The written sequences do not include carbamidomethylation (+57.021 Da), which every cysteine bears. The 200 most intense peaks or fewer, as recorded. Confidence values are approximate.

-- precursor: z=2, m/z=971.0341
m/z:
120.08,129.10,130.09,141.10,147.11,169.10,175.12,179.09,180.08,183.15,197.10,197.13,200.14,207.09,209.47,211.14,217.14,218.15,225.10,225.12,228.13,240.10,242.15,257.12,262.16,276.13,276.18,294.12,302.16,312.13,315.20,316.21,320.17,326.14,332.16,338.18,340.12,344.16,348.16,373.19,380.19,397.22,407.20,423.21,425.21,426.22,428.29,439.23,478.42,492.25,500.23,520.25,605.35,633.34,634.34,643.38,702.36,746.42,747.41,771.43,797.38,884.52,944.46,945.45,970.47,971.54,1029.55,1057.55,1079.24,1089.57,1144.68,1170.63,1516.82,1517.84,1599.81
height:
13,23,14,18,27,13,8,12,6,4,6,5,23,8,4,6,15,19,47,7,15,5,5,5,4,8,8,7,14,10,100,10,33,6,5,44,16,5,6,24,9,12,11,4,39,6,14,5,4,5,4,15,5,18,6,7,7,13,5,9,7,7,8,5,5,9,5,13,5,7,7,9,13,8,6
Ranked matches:
1. LSHSPFQFLIQQSLPAK (99%)
Elemental formula: C91H141N23O24
Calculated monoisotopic mass: 1940.0520 Da
Mass error: +0.9 ppm
Bonds covered: 11 of 16
Source protein: Dihydroorotate dehydrogenase (quinone) (pyrD, B4EVC3)
Observed mass: 1940.054 Da
Peak assignments:
imm. F	120.08
y1-H2O	129.10
y1-NH3	130.09
int. PA-CO	141.10
y1	147.11
int. PA	169.10
int. LP-CO	183.15
int. SH-CO	197.10
y2-H2O	200.14
int. SH-H2O	207.09
int. LP	211.14
y2	218.15
int. SH	225.10
int. IQ	242.15
int. QQ	257.12
int. FQ	276.13
int. SHS-H2O	294.12
int. SHS	312.13
y3	315.20
y3 13C	316.21
b3-H2O	320.17
int. QQS-H2O	326.14
int. SPF	332.16
b3	338.18
int. QQS	344.16
int. PFQ	373.19
a4	397.22
b4-H2O	407.20
b4	425.21
b4 13C	426.22
y4	428.29
int. PFQF	520.25
int. PFQFL	633.34
int. PFQFL 13C	634.34
y6	643.38
int. PFQFLI	746.42
y7	771.43
y8	884.52
b8	944.46
a9	1029.55
b9	1057.55
y10	1144.68
b10	1170.63

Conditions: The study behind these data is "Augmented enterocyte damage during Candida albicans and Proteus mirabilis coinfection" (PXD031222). The study covers Candida albicans and Proteus mirabilis HI4320. Sample conditions: strain: HI4320; medium: KBM cell culture medium; treatment: none (unconditioned medium); time: 5 h. Protease used: trypsin. The data come from Q Exactive HF.